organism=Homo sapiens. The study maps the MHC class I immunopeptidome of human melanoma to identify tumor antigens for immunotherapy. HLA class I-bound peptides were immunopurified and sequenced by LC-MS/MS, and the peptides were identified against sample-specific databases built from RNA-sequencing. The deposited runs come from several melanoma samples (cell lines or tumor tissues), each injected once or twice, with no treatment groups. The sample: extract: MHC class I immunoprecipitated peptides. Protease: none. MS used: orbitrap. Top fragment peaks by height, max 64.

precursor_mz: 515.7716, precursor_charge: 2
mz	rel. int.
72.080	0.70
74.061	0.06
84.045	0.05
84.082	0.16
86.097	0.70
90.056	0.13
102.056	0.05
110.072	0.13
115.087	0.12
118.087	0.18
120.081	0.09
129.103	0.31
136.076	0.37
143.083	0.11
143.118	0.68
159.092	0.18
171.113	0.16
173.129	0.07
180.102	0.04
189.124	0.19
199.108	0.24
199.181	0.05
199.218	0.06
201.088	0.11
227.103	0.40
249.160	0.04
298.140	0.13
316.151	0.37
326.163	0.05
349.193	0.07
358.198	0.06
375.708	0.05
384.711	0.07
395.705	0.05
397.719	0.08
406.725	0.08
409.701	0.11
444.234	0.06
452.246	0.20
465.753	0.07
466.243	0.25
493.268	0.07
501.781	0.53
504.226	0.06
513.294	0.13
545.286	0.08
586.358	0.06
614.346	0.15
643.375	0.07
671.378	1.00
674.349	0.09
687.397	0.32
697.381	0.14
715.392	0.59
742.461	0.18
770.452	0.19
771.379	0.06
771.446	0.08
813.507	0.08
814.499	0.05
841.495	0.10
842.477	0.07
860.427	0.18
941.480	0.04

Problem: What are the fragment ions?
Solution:
74.061 → T immonium
84.045 → E-H2O immonium
86.097 → L/I immonium
90.056 → y1
102.056 → E immonium
143.118 → a2
159.092 → W immonium
171.113 → b2
201.088 → y2-H2O
298.140 → y3-H2O
316.151 → y3
349.193 → b6-H2O++
358.198 → b6++
397.719 → b7-H2O++
406.725 → b7++
444.234 → internal-WRT
513.294 → b4
545.286 → internal-WRTT
614.346 → b5
674.349 → y6
687.397 → a6
697.381 → b6-H2O
715.392 → b6
860.427 → y7
941.480 → b8

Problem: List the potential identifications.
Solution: GLWRTTPEA
Posterior probability: 99%

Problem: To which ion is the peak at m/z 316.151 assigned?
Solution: m/z 316.151 is due to y3, that is, the last 3 residues (PEA), charge 1+.

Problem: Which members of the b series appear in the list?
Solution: b2, b4, b5, b6, b7 and b8.

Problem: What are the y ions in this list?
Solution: y1, y3, y6 and y7.

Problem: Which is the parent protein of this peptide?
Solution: Metal cation symporter ZIP14 (SLC39A14, Q15043), residues 20 to 28.